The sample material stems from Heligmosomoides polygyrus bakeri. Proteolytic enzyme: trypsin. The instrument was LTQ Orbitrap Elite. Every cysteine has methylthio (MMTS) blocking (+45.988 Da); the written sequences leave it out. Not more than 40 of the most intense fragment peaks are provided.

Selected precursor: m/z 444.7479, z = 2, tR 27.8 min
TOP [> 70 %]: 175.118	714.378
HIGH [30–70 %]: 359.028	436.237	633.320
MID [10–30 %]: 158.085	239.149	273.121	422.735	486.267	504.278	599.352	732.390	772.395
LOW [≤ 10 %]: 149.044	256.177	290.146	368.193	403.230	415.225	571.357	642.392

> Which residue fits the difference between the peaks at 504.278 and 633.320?
Measured gap 129.042 versus residue mass 129.043: a match to glutamate (E).

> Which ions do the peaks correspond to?
175.118 (y(1) +R) | 290.146 (y(2) +D) | 403.230 (y(3) +I) | 504.278 (y(4) +T) | 633.320 (y(5) +E) | 256.177 (b(2) +VR) | 486.267 (b(4) +ET) | 599.352 (b(5) +I) | 714.378 (b(6) +D) | 273.121 (y(2)-NH3) | 772.395 (y(6)-NH3) | 239.149 (b(2)-NH3) | 368.193 (b(3)-NH3) | 571.357 (a(5)) | 436.237 (parent-NH3^2+)

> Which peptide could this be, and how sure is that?
VRETIDR, probability 0.99